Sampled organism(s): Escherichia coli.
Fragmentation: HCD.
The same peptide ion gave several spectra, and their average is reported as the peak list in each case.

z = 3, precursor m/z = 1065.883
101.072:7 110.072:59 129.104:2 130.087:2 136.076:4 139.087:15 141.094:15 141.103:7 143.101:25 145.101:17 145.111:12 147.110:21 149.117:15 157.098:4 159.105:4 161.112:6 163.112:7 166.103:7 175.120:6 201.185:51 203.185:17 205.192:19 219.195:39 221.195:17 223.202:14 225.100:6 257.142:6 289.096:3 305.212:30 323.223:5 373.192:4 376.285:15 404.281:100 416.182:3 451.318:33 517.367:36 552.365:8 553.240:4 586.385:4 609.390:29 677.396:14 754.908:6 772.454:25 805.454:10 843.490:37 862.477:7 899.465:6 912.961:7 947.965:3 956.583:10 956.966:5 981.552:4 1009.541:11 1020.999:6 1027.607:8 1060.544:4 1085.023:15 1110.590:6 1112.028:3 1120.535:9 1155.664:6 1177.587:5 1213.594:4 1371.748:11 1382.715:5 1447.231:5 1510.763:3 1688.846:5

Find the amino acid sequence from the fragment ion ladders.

The precursor ion at m/z 1065.883 carries charge 3+, so its neutral mass is 3194.627 Da.

y ladder as read from the C-terminus, with water plus a proton (19.018) as the base:
y1 451.318: +432.300 = K(+304.21)
y2 552.365: +101.047 = T
y3 609.390: +57.025 = G
y4 772.454: +163.064 = Y
y5 843.490: +71.036 = A
y6 956.583: +113.093 = L/I
y7 1027.607: +71.024 = A
y8 1155.664: +128.057 = Q
y10 1371.748: +216.084 = a mass that would fit C + L/I, or D + T, or E + S
How far from the last y ion to MH+? 1823.89 = a gap that this step does not resolve

For the b series, read from the N-terminus and start from a proton (1.007):
b1 404.281: +403.274 = V with the terminal +304.21
b2 517.367: +113.086 = L/I
b ion 677.396: +160.029 = a mass that would fit C + G
b ion 805.454: +128.058 = Q
b ion 862.477: +57.023 = G
b ion 1009.541: +147.064 = F
b ion 1110.590: +101.049 = T
b ion 1382.715: +272.125 = a gap that this step does not resolve

From b 1382.715, y 1371.748 and the neutral mass: 442.18 = a gap that this step does not resolve

The steps fix [+304.2054]-VL{160.029}QGFT{272.125}{442.18}{216.084}QALAYGTK[+304.2054], where a mass stands for residues that they leave open. L stands for leucine or isoleucine, which have the same mass.

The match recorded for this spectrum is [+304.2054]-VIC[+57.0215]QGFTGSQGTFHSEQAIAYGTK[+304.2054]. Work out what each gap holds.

- C[+57.0215]: calculated 160.031, observed 160.029
- GSQ: calculated 272.112, observed 272.125
- GTFH: calculated 442.196, observed 442.18
- SE: calculated 216.075, observed 216.084
Peptide mass: 3194.628 Da (calculated).

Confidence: confident, 99%
Fragment matches: 451.32 = y1 +K[+304.2054], 552.37 = y2 +T, 609.39 = y3 +G, 772.45 = y4 +Y, 843.49 = y5 +A, 956.58 = y6 +I, 1027.61 = y7 +A, 1155.66 = y8 +Q, 1371.75 = y10 +SE, 754.91 = y11++ +H, 404.28 = b1 +[+304.2054]-V, 517.37 = b2 +I, 677.40 = b3 +C[+57.0215], 805.45 = b4 +Q, 862.48 = b5 +G, 1009.54 = b6 +F, 1110.59 = b7 +T, 1382.72 = b10 +GSQ, 912.96 = b14++, 1021.00 = b16++ +SE, 1085.02 = b17++ +Q, 1120.54 = b18++ +A, 947.97 = b15-NH3++, 1112.03 = b18-NH3++, 376.29 = a1, 981.55 = a6, 225.10 = internal HS, 289.10 = internal C[+57.0215]Q, 416.18 = internal SEQA, 101.07 = immonium Q, 110.07 = immonium H, 136.08 = immonium Y, 305.21 = intact tag